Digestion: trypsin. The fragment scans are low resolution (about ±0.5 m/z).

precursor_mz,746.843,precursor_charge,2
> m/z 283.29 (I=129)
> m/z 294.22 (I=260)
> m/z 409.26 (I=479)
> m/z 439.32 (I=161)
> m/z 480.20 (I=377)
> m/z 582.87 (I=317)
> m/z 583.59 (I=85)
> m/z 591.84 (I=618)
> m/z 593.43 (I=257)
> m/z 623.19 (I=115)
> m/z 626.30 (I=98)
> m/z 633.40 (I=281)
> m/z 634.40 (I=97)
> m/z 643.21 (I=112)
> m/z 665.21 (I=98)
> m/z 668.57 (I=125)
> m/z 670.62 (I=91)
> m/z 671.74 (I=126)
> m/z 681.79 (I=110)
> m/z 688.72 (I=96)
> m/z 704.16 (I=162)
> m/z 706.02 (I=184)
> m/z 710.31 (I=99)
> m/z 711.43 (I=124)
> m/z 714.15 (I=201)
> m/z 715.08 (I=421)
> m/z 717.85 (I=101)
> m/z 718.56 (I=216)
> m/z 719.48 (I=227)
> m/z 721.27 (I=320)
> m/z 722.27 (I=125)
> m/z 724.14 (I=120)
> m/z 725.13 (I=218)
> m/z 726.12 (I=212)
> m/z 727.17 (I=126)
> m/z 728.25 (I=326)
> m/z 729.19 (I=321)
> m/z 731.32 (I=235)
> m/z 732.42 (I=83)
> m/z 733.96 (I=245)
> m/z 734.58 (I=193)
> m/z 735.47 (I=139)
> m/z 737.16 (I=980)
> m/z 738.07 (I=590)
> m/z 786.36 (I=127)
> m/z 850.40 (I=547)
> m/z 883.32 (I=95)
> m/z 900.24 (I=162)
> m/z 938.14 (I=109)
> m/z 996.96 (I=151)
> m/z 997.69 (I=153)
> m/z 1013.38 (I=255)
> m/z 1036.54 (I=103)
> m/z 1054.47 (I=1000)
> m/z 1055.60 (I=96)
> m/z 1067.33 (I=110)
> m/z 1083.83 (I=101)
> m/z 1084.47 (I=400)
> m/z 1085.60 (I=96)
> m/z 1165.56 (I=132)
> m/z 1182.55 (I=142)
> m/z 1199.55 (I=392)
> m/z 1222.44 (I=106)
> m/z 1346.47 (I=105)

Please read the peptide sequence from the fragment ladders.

Neutral mass 1491.671 Da (precursor m/z 746.843, 2+).

y series, read from the C-terminus, starting from water plus a proton (19.018):
y2 294.22: +275.20 = a gap that fits F + K/Q, or K/Q + M(+15.99) (order open)
y3 409.26: +115.04 = D
y4 480.20: +70.94 = A
y5 593.43: +113.23 = L/I
y6 721.27: +127.84 = K/Q
y7 850.40: +129.13 = E
y8 997.69: +147.29 = F
y9 1054.47: +56.78 = G
y10 1182.55: +128.08 = K/Q
Between the last y ion and the whole peptide (MH+): 310.13 = a gap that fits F + Y, or M(+15.99) + Y (order open)

b ions read from the N-terminal end; the starting point is a proton (1.007):
b? 439.32: +438.31 = a gap (residues unknown)
b? 643.21: +203.89 = a gap that fits C + T, or F + G, or G + M(+15.99) (order open)
b? 900.24: +257.03 = a gap that fits A + W, or E + K/Q, or R + T (order open)
b? 1013.38: +113.14 = L/I
b? 1084.47: +71.09 = A
b? 1199.55: +115.08 = D
b? 1346.47: +146.92 = maybe F, or M(+15.99)
Step from the final b ion to the whole peptide (MH+ - H2O): 128.20 = K/Q

Partial sequence: [310.13](K/Q)GFE(K/Q)LAD[146.92](K/Q). L stands for leucine or isoleucine, which have the same mass.

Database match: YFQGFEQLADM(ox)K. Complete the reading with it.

The gap of 310.13 is YF, calculated 310.132.
The gap of 146.92 is M(ox), calculated 147.035.
Whole peptide: calculated 1491.670 Da, measured 1491.671.

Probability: 99%
What each peak is:
* 1054.47 = y9
* 591.84 = y10++
* 850.40 = y7
* 409.26 = y3
* 1084.47 = b9
* 1199.55 = b10
* 480.20 = y4
* 721.27 = y6
* 294.22 = y2
* 593.43 = y5
* 1013.38 = b8
* 900.24 = b7
* 439.32 = b3
* 997.69 = y8
* 1182.55 = y10
* 1165.56 = y10-NH3
* 283.29 = a2
* 722.27 = y6 iso1
* 643.21 = b5
* 1346.47 = b11
* 1036.54 = y9-H2O
* 626.30 = b5-NH3
* 1055.60 = y9 iso1
* 1085.60 = b9 iso1
* 883.32 = b7-NH3